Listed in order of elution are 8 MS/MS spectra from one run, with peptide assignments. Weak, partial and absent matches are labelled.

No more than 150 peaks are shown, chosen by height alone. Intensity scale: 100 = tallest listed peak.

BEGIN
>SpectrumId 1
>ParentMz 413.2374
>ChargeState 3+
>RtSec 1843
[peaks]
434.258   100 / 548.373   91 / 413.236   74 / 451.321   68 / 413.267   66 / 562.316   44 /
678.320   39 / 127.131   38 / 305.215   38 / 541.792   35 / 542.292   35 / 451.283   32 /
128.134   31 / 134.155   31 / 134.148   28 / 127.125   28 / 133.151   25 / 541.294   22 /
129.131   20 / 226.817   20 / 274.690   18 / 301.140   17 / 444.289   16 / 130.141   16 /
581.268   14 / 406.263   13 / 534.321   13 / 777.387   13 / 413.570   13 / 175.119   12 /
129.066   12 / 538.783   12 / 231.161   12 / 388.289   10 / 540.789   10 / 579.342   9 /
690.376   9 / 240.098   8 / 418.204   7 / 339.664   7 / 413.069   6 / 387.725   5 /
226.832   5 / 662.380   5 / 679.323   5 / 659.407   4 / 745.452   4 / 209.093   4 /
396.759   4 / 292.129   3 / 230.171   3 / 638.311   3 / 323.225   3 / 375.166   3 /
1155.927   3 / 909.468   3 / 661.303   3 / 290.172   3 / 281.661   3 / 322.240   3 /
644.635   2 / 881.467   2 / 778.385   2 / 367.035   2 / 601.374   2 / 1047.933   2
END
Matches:
- (+304.21)-RVPYNER: 0.85
Molecular formula: C48[13C]7H89N15[15N]2O15 | Calculated monoisotopic mass: 1236.6900 Da | Cleavages seen: 5 of 6 | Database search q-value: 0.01 | Taxon: Bdellovibrio bacteriovorus
Peaks accounted for: 175.119 y1, 418.204 y3, 581.268 y4, 678.320 y5, 339.664 y5++, 777.387 y6, 231.161 b1++, 413.236 precursor+++, 305.215 whole tag, 127.125 reporter, 127.131 reporter, 128.134 reporter, 129.131 reporter, 130.141 reporter, 133.151 reporter, 134.148 reporter, 134.155 reporter, 413.570 precursor+++ isotope, 679.323 y5 isotope, 778.385 y6 isotope

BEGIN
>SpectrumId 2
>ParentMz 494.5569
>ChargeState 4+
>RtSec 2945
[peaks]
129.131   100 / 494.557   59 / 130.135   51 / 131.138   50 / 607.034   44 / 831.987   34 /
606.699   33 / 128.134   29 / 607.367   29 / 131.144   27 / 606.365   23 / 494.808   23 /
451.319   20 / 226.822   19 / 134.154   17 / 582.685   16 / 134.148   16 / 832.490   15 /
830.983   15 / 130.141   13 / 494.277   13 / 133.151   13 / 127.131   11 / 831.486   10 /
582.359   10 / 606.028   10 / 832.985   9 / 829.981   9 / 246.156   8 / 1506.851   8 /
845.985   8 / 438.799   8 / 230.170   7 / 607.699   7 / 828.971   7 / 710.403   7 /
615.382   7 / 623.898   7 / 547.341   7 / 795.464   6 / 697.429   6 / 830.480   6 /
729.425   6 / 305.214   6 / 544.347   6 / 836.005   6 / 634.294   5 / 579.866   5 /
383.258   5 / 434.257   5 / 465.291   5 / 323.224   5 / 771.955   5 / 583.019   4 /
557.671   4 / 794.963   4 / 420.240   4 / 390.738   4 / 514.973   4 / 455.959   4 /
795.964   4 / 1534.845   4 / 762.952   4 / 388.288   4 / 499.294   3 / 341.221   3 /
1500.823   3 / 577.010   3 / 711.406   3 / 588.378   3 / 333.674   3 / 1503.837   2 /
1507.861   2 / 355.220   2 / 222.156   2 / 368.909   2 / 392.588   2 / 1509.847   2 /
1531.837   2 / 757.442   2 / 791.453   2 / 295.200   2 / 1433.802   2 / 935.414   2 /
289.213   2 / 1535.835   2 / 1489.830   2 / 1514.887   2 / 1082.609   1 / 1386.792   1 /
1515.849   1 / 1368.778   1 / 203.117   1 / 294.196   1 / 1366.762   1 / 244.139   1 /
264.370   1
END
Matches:
- (+304.21)-RK(+304.21)PNAAFMK(+304.21): 0.90
Molecular formula: C71[13C]21H154N18[15N]6O20S | Calculated monoisotopic mass: 1974.2019 Da | Cleavages seen: 6 of 8 | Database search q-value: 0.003 | Taxon: Bdellovibrio bacteriovorus
Peaks accounted for: 451.319 y1, 582.359 y2, 729.425 y3, 1514.887 y8, 368.909 b4+++, 588.378 b5++, 392.588 b5+++, 623.898 b6++, 697.429 b7++, 465.291 b7+++, 762.952 b8++, 438.799 b2-NH3++, 544.347 b4-NH3++, 579.866 b5-NH3++, 615.382 b6-NH3++, 494.557 precursor++++, 305.214 whole tag, 127.131 reporter, 128.134 reporter, 129.131 reporter, 130.135 reporter, 130.141 reporter, 131.138 reporter, 131.144 reporter, 133.151 reporter, 134.148 reporter, 134.154 reporter, 494.808 precursor++++ isotope

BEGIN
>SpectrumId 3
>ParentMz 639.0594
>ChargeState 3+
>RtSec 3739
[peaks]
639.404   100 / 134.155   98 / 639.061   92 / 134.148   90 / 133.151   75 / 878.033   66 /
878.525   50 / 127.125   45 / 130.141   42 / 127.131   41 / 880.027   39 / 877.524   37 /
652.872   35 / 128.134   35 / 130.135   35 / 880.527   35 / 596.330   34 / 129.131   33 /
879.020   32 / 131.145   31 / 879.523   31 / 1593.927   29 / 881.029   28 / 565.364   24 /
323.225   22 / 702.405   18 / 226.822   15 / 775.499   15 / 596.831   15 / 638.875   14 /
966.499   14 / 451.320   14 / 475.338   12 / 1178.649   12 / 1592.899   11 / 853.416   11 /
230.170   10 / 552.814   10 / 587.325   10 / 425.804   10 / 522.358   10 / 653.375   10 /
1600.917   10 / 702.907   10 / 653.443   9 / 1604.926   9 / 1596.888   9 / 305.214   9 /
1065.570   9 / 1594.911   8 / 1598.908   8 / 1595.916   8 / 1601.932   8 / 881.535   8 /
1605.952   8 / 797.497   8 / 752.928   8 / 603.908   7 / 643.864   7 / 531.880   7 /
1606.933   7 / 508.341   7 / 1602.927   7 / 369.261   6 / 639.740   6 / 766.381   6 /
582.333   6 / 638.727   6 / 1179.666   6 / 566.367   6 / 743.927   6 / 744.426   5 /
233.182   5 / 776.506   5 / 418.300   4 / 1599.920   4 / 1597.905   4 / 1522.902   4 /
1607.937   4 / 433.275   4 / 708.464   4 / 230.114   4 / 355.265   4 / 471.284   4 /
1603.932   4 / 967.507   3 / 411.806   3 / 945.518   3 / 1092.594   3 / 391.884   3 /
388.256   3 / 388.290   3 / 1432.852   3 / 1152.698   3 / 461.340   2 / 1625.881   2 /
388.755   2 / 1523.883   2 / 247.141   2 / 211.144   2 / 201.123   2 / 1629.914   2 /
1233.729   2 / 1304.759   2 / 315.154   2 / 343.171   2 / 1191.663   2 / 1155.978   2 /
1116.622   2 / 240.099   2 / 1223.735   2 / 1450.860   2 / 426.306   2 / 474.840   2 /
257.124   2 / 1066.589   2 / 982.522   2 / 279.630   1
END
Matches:
- (+304.21)-K(+304.21)LVISGVYSNAR: 0.90
Molecular formula: C74[13C]14H149N19[15N]4O23 | Calculated monoisotopic mass: 1914.1548 Da | Cleavages seen: 7 of 11 | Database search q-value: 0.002 | Taxon: Bdellovibrio bacteriovorus
Peaks accounted for: 766.381 y7, 853.416 y8, 966.499 y9, 1065.570 y10, 1178.649 y11, 369.261 b1++, 425.804 b2++, 475.338 b3++, 531.880 b4++, 603.908 b6++, 653.443 b7++, 343.171 y3-NH3, 639.061 precursor+++, 305.214 whole tag, 127.125 reporter, 127.131 reporter, 128.134 reporter, 129.131 reporter, 130.135 reporter, 130.141 reporter, 131.145 reporter, 133.151 reporter, 134.148 reporter, 134.155 reporter, 426.306 b2++ isotope, 967.507 y9 isotope

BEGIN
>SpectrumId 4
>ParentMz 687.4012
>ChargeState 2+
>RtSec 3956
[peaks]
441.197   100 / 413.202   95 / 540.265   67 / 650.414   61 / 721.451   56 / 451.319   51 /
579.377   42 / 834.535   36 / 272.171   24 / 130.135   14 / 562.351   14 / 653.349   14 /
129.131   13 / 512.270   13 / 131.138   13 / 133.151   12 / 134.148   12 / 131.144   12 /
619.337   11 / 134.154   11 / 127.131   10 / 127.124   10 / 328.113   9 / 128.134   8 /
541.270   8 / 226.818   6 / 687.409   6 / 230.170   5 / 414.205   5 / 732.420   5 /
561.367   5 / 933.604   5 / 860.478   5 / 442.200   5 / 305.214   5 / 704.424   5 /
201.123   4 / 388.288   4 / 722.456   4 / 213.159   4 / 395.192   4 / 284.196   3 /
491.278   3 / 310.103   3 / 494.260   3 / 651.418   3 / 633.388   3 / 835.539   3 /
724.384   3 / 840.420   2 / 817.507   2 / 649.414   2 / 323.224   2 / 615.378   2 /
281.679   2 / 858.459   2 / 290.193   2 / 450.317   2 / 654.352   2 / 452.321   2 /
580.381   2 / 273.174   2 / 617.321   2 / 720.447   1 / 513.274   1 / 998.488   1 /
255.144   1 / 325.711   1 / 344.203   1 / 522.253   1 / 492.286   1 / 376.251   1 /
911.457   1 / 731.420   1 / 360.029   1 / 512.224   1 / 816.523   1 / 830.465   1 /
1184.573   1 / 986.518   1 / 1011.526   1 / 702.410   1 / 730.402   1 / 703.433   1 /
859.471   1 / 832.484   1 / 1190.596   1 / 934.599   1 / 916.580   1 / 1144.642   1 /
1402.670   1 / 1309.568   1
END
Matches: unknown

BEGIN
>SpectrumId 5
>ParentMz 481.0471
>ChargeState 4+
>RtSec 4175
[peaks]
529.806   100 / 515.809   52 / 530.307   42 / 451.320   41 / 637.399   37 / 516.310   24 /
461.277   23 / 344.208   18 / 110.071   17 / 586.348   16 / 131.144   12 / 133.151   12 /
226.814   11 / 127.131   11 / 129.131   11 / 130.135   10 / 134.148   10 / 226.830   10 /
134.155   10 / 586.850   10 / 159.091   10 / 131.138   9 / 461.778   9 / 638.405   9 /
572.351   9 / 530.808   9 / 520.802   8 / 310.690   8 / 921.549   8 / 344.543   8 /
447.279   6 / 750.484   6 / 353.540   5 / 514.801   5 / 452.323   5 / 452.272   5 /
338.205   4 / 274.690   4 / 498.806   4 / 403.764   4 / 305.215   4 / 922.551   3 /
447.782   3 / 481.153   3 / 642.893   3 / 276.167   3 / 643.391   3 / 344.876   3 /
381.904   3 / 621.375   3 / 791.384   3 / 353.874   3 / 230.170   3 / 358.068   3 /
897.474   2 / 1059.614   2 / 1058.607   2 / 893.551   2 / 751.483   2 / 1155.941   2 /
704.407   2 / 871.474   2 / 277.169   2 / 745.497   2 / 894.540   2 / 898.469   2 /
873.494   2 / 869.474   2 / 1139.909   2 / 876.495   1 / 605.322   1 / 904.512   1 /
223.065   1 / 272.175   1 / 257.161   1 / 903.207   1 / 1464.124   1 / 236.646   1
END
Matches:
- (+304.21)-RPYISHLLWK(+304.21): 0.90
Molecular formula: C80[13C]14H147N19[15N]4O19 | Calculated monoisotopic mass: 1920.1595 Da | Cleavages seen: 5 of 9 | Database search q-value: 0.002 | Taxon: Bdellovibrio bacteriovorus
Peaks accounted for: 451.320 y1, 637.399 y2, 750.484 y3, 921.549 b5, 461.277 b5++, 1058.607 b6, 529.806 b6++, 353.540 b6+++, 586.348 b7++, 642.893 b8++, 310.690 y2-NH3++, 704.407 b3-NH3, 452.272 b5-H2O++, 520.802 b6-H2O++, 893.551 a5, 110.071 Imm-H, 159.091 Imm-W, 305.215 whole tag, 127.131 reporter, 129.131 reporter, 130.135 reporter, 131.138 reporter, 131.144 reporter, 133.151 reporter, 134.148 reporter, 134.155 reporter, 353.874 b6+++ isotope, 452.323 y1 isotope, 461.778 b5++ isotope, 530.307 b6++ isotope, 530.808 b6++ 2nd isotope, 586.850 b7++ isotope, 638.405 y2 isotope, 643.391 b8++ isotope, 751.483 y3 isotope, 922.551 b5 isotope, 1059.614 b6 isotope

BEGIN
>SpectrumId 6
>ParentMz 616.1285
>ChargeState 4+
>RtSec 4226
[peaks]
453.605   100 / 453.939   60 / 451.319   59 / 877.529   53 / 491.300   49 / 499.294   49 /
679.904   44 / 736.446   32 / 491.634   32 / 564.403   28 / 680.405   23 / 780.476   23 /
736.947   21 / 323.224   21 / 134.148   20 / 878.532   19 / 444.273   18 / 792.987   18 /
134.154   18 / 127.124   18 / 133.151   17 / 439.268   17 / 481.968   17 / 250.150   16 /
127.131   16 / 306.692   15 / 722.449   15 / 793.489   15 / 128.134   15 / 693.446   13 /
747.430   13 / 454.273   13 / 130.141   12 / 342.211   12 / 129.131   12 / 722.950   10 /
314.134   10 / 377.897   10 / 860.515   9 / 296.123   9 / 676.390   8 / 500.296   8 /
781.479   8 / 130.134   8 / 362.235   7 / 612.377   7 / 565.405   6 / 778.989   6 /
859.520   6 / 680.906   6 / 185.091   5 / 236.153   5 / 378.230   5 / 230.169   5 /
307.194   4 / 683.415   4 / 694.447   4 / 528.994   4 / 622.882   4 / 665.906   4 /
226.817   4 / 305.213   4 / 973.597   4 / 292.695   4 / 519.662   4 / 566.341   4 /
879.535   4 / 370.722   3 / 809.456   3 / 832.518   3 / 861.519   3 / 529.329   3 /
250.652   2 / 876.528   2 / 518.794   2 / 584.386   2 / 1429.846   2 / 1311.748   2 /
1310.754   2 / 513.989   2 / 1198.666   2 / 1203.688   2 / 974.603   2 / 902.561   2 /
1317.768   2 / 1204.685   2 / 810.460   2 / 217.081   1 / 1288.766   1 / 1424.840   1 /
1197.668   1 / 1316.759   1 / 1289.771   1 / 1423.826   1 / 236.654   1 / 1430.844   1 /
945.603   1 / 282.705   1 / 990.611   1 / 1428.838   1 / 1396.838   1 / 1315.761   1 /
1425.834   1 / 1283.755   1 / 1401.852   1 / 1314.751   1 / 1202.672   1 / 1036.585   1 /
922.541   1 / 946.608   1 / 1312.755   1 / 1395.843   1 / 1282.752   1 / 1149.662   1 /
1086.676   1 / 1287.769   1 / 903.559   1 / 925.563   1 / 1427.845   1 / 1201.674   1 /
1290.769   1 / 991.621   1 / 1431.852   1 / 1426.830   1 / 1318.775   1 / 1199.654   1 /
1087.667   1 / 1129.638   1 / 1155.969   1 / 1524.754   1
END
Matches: unidentified

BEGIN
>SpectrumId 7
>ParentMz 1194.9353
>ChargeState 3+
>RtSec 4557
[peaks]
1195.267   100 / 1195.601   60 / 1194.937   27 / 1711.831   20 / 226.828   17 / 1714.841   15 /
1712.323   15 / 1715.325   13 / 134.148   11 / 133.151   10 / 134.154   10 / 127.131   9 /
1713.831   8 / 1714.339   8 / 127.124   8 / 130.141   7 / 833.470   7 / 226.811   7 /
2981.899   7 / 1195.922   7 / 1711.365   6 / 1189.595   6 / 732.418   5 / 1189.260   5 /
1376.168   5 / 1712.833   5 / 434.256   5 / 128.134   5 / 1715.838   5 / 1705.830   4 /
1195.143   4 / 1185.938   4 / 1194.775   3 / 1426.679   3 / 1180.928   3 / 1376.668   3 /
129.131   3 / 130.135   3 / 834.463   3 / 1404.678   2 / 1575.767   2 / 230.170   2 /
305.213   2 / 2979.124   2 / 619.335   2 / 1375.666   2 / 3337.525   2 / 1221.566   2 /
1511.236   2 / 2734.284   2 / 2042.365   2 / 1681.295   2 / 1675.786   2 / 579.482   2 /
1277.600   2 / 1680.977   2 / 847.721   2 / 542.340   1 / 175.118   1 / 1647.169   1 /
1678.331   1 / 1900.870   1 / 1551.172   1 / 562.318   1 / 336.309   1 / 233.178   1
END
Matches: none found

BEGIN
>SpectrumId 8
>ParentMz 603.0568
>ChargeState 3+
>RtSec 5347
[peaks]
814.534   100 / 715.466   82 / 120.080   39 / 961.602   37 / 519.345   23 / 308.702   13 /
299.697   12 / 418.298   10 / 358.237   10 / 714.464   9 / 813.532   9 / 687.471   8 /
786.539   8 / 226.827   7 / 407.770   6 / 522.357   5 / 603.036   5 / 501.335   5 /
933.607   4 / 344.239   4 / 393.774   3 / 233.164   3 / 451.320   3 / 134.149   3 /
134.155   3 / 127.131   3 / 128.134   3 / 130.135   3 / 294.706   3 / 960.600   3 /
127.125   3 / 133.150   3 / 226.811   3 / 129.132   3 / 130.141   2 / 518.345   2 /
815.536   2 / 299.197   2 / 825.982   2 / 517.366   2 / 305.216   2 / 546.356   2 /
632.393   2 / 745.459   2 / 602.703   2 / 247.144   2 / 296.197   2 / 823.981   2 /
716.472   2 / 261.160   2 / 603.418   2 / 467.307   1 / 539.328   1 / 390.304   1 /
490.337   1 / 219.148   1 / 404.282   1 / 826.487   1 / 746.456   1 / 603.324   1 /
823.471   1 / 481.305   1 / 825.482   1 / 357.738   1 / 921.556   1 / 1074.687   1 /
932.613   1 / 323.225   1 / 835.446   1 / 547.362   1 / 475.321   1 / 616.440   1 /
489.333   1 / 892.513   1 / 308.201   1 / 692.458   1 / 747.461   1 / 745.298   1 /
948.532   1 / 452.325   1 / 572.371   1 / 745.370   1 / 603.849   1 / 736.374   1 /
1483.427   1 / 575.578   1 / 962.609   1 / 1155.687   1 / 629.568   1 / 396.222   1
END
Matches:
- (+304.21)-VIVAVLDTGIAK(+304.21): 0.80
Peaks accounted for: 451.320 y1, 522.357 y2, 692.458 y4, 404.282 b1, 517.366 b2, 616.440 b3, 687.471 b4, 786.539 b5, 305.216 whole tag, 127.125 reporter, 127.131 reporter, 128.134 reporter, 129.132 reporter, 130.135 reporter, 130.141 reporter, 133.150 reporter, 134.149 reporter, 134.155 reporter, 452.325 y1 isotope

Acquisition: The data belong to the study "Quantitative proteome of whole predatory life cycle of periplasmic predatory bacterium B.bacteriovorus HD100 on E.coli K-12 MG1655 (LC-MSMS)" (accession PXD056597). The sample under study is from Bdellovibrio bacteriovorus HD100. Sample conditions: strain: HD100 and K-12 MG1655; material: cell pellet; genotype: wild type; medium: Ca/HEPES buffer. For digestion, trypsin was used. The experiment used Orbitrap Fusion Lumos as its mass spectrometer.